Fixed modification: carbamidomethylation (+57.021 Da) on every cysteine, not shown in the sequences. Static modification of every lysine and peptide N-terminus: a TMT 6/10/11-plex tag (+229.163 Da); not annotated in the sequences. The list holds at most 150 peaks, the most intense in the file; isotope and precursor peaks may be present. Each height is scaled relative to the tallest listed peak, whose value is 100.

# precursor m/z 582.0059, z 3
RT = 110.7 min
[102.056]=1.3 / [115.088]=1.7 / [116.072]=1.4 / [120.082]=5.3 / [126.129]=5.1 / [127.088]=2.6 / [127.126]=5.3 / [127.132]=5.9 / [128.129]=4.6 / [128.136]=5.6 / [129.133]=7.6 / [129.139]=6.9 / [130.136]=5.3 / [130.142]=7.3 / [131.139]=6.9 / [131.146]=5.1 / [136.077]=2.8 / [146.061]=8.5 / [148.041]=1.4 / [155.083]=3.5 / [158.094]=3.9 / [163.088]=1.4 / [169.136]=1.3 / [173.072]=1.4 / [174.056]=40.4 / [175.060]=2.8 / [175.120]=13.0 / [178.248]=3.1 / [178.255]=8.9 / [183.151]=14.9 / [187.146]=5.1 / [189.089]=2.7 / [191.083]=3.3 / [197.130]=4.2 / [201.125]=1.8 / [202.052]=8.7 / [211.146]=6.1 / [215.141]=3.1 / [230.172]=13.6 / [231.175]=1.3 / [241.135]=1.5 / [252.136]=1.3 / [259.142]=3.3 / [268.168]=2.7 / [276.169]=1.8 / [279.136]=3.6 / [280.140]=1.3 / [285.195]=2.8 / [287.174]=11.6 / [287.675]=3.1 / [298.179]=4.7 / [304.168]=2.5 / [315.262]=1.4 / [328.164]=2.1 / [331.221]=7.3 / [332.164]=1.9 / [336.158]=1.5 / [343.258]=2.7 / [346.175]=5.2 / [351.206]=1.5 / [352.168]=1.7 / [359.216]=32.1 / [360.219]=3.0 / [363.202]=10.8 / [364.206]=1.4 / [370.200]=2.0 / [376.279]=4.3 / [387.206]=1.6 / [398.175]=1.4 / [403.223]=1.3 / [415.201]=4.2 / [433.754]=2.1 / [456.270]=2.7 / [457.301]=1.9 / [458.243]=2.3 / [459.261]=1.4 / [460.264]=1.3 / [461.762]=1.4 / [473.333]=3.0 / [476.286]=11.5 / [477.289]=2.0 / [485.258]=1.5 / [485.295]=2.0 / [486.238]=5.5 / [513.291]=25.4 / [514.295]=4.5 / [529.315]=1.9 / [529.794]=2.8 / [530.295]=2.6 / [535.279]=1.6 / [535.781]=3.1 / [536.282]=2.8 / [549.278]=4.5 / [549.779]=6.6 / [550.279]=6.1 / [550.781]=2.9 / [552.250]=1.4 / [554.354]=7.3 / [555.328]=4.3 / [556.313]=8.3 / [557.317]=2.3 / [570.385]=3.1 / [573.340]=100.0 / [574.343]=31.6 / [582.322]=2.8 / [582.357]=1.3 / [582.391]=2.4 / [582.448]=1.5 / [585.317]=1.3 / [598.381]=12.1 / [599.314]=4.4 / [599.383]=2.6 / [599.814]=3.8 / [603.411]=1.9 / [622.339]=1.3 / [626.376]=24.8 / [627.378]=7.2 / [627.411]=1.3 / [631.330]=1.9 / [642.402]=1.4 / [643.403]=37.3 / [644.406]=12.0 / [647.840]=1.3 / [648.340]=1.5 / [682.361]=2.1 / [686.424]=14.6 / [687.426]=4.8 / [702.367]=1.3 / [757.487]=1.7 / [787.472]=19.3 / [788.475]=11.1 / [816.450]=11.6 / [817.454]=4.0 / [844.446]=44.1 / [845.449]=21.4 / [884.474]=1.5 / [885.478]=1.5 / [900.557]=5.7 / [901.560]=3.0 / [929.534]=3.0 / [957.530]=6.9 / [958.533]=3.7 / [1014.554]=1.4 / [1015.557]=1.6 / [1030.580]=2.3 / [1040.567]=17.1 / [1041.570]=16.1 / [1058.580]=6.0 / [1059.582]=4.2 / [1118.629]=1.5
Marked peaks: 102.056 [imm. E]; 126.129 [reporter ion]; 127.088 [internal-PG-CO]; 127.126 [reporter ion]; 127.132 [reporter ion]; 128.129 [reporter ion]; 128.136 [reporter ion]; 129.133 [reporter ion]; 129.139 [reporter ion]; 130.136 [reporter ion]; 130.142 [reporter ion]; 131.139 [reporter ion]; 131.146 [reporter ion]; 155.083 [internal-PG]; 158.094 [y1-NH3+]; 175.120 [y1+]; 183.151 [internal-IP-CO]; 187.146 [internal-LT-CO]; 189.089 [internal-ST]; 197.130 [internal-LT-H2O]; 201.125 [internal-LS]; 211.146 [internal-IP]; 215.141 [internal-LT]; 230.172 [cleaved tag]; 231.175 [cleaved tag 13C]; 259.142 [y2-NH3+]; 268.168 [internal-PGL]; 276.169 [y2+]; 287.174 [y5++]; 287.675 [y5++ 13C]; 298.179 [internal-PLS]; 304.168 [internal-LW(+31.99)-CO]; 331.221 [a1+]; 332.164 [internal-LW(+31.99)]; 346.175 [y3-NH3+]; 359.216 [b1+]; 360.219 [b1+ 13C]; 363.202 [y3+]; 364.206 [y3+ 13C]; 456.270 [b2+]; 459.261 [y4-NH3+]; 476.286 [y4+]; 477.289 [y4+ 13C]; 485.295 [a3+]; 486.238 [internal-PGLW(+31.99)]; 513.291 [b3+]; 514.295 [b3+ 13C]; 555.328 [y5-H2O+]; 556.313 [y5-NH3+]; 557.317 [y5-NH3+ 13C]; 573.340 [y5+]; 574.343 [y5+ 13C]; 598.381 [a4+]; 599.383 [a4+ 13C]; 626.376 [b4+]; 627.378 [b4+ 13C]; 686.424 [y6+]; 687.426 [y6+ 13C]; 787.472 [y7+]; 788.475 [y7+ 13C]; 816.450 [a5+]; 817.454 [a5+ 13C]; 844.446 [b5+]; 845.449 [b5+ 13C]; 900.557 [y8+]; 901.560 [y8+ 13C]; 929.534 [a6+]; 957.530 [b6+]; 958.533 [b6+ 13C]; 1030.580 [a7+]; 1040.567 [b7-H2O+]; 1041.570 [b7-H2O+ 13C]; 1058.580 [b7+]; 1059.582 [b7+ 13C]; 1118.629 [y9+]
Proposed sequence: EPGLW(+31.99)LTIPLSTR
Conf.: 90%
Modified residues: dioxidation on W5 | Chemical formula: C77[13C]4H131N18[15N]O23 | Mass error: +10.8 ppm | Intensity explained: 71% | Bond coverage: 12 of 12 | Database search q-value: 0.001 | Protein's organism: Desulfitobacterium hafniense

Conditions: Material from Desulfitobacterium hafniense DCB-2 was analysed. The sample: strain: DCB-2; material: cells; extract: OFF-Gel peptide fraction; fraction: 07. Digestion of the proteins employed trypsin. Run on Orbitrap Fusion Lumos, fragmented with HCD.